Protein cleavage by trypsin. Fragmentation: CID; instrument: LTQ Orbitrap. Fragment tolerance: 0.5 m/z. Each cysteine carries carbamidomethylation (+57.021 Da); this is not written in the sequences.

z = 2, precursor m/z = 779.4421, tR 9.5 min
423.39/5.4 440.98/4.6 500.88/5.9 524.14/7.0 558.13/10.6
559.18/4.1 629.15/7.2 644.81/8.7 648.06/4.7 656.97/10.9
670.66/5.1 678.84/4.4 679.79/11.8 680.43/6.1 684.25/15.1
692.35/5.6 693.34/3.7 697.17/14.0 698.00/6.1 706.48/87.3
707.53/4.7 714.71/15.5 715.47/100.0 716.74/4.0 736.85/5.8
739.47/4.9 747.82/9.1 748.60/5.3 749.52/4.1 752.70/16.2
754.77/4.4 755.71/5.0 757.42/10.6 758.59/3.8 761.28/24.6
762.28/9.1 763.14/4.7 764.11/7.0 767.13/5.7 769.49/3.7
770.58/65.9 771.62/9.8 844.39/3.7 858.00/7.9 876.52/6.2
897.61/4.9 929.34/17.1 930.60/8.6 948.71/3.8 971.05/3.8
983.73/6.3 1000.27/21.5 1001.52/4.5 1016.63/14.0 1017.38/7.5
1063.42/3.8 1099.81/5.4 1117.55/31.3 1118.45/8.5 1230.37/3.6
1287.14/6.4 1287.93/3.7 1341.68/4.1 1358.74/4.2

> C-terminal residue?
Lysine [K].

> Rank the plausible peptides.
{"KAAGLTSGSARPNTVK": "99%"}

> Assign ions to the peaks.
b(5)	440.98
b(6)-H2O	524.14
y(5)	558.13
b(7)	629.15
y(13)²⁺	644.81
b(14)²⁺	656.97
y(14)²⁺	679.79
y(6)-NH3	697.17
y(6)-NH3 M+1	698.00
b(15)²⁺ or y(15)-H2O²⁺	706.48
y(15)²⁺	715.47
p-H2O²⁺	770.58
b(10)	844.39
y(9)	929.34
b(11)	1000.27
y(10)	1016.63
y(11)	1117.55
y(11) M+1	1118.45

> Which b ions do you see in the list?
b5, b7, b10, b11 and b14.